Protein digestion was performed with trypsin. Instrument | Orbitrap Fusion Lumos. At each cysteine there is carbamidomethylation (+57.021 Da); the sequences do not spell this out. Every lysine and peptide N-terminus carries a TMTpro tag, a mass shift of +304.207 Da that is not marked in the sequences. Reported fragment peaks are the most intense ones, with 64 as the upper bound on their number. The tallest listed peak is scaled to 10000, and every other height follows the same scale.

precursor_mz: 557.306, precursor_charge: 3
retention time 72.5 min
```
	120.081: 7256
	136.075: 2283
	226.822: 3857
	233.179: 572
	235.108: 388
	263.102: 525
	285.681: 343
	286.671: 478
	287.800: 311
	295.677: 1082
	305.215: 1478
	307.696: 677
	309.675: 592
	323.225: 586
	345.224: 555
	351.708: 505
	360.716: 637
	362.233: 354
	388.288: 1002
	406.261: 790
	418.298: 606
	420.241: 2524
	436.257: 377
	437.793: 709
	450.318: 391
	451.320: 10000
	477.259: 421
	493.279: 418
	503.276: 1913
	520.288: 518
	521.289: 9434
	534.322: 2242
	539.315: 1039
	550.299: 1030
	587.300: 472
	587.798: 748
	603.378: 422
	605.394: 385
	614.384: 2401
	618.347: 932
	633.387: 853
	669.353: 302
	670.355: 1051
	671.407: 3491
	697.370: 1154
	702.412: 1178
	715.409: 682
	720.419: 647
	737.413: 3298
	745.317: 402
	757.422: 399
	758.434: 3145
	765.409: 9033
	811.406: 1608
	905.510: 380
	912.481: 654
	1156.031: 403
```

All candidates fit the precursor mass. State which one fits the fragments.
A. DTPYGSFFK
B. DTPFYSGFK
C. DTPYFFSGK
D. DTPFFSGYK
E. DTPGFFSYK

Answer: D, DTPFFSGYK. How many b and y ions does each candidate match? 4 for A, 6 for B, 4 for C, 11 for D and 6 for E.

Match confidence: 0.99
Interpreted peaks:
451.320: y1 +K
614.384: y2 +Y
307.696: y2^2
671.407: y3 +G
758.434: y4 +S
905.510: y5 +F
420.241: b1 +D
521.289: b2 +T
618.347: b3 +P
765.409: b4 +F
912.481: b5 +F
503.276: b2-18
737.413: a4
235.108: internal-FS
120.081: F immonium
136.075: Y immonium
305.215: intact tag